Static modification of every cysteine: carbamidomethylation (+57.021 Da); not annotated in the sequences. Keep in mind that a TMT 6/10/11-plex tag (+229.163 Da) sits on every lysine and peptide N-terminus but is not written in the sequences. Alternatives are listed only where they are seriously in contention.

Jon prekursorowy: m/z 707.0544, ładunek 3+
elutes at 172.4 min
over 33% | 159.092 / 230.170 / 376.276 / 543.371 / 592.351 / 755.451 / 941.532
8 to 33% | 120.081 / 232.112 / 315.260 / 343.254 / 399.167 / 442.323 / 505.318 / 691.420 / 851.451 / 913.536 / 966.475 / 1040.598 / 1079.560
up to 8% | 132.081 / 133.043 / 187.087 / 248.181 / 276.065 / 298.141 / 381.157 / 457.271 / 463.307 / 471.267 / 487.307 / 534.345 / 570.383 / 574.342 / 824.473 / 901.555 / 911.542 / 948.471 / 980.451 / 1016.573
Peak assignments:
  376.276 y1 +K
  505.318 y2 +E
  592.351 y3 +S
  691.420 y4 +V
  851.451 y5 +C
  966.475 y6 +D
  1079.560 y7 +L
  343.254 b1 +I
  442.323 b2 +V
  543.371 b3 +T
  755.451 b5 +PD
  941.532 b6 +W
  1040.598 b7 +V
  487.307 y2-H2O
  574.342 y3-H2O
  948.471 y6-H2O
  315.260 a1
  913.536 a6
  276.065 int. DC
  399.167 int. PDW
  133.043 immonium C(cam)
  159.092 immonium W
  230.170 whole tag
Match: IVTPDWVLDCVSEK [0.99]
Chemical formula: C90[13C]8H157N19[15N]2O28S | Calculated mass: 2118.1437 Da | Precursor error: -1.1 ppm | Explained intensity: 87% | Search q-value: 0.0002 | Source protein: PAX-interacting protein 1 (PAXIP1, Q6ZW49) | Organism: Homo sapiens | Residues the ladder does not order: P4-D5

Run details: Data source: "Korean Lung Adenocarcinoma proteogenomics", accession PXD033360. Sampled organism(s): Homo sapiens. Sample conditions: material: lung tissue; clinical group: never-smoker lung adenocarcinoma without EGFR or ALK alteration; extract: tryptic peptides, high-pH reversed-phase fraction, global proteome; fraction: 4. Digestion of the proteins employed trypsin. Instrument = Q Exactive; fragmentation = HCD.